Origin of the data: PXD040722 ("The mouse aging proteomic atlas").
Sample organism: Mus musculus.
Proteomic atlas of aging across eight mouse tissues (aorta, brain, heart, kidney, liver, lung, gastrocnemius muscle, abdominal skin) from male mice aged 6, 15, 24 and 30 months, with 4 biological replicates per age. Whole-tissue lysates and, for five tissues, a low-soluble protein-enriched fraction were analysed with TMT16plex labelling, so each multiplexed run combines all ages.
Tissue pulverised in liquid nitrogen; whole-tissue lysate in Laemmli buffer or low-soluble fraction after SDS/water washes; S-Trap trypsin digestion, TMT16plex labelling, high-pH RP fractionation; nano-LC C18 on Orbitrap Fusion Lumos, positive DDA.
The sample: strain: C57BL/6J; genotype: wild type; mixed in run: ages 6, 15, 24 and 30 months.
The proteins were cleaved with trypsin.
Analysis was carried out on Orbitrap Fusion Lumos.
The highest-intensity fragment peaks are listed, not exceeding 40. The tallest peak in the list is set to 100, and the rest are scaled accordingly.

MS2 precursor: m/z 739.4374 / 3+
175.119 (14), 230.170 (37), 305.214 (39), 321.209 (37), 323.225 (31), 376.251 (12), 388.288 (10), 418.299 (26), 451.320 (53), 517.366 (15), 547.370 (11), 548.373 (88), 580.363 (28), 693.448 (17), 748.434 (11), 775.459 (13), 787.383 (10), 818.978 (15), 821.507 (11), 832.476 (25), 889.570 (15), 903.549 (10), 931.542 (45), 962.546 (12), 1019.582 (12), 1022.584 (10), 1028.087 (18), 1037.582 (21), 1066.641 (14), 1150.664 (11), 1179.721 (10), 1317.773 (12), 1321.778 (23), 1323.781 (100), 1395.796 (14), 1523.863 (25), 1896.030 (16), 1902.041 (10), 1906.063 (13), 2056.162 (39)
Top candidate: (tmtpro)-AEK(tmtpro)ELSEQIEK(tmtpro) (prob. 0.99)
Molecular formula: C79[13C]21H169N17[15N]6O31; Theoretical neutral mass: 2215.2881 Da; Precursor error: +1.0 ppm; Matched intensity: 29%; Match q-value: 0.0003; Residues the ladder does not order: E2-E4, S6-E7
Assignments:
ion	m/z
tag ion	305.214
b1	376.251
y1	451.320
y2	580.363
y3	693.448
b9^2+	818.978
y4	821.507
y6	1037.582
b4	1066.641
y7	1150.664
b5	1179.721
b7	1395.796
b8	1523.863